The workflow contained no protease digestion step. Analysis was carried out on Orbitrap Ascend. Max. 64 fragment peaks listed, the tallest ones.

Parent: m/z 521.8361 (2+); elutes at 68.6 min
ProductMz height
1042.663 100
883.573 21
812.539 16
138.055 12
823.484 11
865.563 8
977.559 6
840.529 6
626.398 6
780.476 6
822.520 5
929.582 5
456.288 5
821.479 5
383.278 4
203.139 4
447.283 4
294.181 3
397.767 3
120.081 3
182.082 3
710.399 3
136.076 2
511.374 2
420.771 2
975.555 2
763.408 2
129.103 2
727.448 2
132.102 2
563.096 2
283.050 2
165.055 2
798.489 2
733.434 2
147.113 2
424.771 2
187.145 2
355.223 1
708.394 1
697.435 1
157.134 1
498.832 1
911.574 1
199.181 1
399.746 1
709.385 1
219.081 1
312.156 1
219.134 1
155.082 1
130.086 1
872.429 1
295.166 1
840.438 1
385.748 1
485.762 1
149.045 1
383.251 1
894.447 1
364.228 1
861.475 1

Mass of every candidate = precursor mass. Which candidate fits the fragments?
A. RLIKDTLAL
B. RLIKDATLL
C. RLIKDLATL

A: RLIKDTLAL. The b and y ions that match come to 11 for A, 9 for B and 6 for C.

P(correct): 0.99
Fragment annotation: 132.10 = y(1); 203.14 = y(2); 383.28 = b(3); 511.37 = b(4); 626.40 = b(5); 727.45 = b(6); 364.23 = b(6)^2+; 840.53 = b(7); 420.77 = b(7)^2+; 911.57 = b(8); 456.29 = b(8)^2+; 355.22 = b(6)-H2O^2+; 822.52 = b(7)-H2O; 447.28 = b(8)-H2O^2+; 812.54 = a(7); 883.57 = a(8); 1042.66 = precursor